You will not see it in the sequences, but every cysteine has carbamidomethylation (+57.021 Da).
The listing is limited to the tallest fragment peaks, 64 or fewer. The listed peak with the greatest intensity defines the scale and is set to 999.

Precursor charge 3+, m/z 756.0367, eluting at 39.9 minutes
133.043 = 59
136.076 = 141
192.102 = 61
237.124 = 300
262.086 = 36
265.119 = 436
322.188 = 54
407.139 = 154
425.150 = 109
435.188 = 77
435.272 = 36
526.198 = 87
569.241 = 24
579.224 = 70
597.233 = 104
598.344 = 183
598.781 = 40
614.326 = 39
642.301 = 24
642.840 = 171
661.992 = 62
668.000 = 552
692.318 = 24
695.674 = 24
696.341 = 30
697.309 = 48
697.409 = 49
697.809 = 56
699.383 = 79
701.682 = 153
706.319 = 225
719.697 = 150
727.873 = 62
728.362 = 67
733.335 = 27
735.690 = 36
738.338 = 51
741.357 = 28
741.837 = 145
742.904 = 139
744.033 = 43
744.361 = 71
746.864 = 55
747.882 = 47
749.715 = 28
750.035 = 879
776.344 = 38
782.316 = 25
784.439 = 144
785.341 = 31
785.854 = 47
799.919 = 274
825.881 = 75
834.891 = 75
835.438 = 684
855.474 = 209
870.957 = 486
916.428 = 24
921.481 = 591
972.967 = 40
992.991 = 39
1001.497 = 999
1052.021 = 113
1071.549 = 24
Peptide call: YTCTAANSLGRSEASVYLFR
P(correct): 0.99
PTMs: only the fixed ones | Formula: C98H152N28O32S | Matched intensity: 86% | Cleavages seen: 17 of 19 | Observed mass: 2265.088 Da | Residues the ladder does not order: S12-E13, F19-R20
Ion assignments: y2+ at 322.19 | y3+ at 435.27 | y5+ at 697.41 | y6+ at 784.44 | y7+ at 855.47 | y9+ at 1071.55 | y10++ at 614.33 | y11++ at 642.84 | y12++ at 699.38 | y13++ at 742.90 | y14++ at 799.92 | y15++ at 835.44 | y16++ at 870.96 | y17++ at 921.48 | y18++ at 1001.50 | y18+++ at 668.00 | y19++ at 1052.02 | y19+++ at 701.68 | b2+ at 265.12 | b3+ at 425.15 | b4+ at 526.20 | b5+ at 597.23 | b7+ at 782.32 | b13++ at 706.32 | b14++ at 741.84 | b16++ at 834.89 | b17++ at 916.43 | b18++ at 972.97 | y18-NH3++ at 992.99 | b3-H2O+ at 407.14 | b5-H2O+ at 579.22 | b13-H2O++ at 697.31 | b13-NH3++ at 697.81 | b15-H2O++ at 776.34 | b16-H2O++ at 825.88 | a2+ at 237.12 | a5+ at 569.24 | precursor-H2O+++ at 750.04 | TC internal at 262.09 | imm C(cam) at 133.04 | imm Y at 136.08

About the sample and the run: Sample details: run type: standard. The spectra were recorded with HCD fragmentation. The peptides are synthetic standards.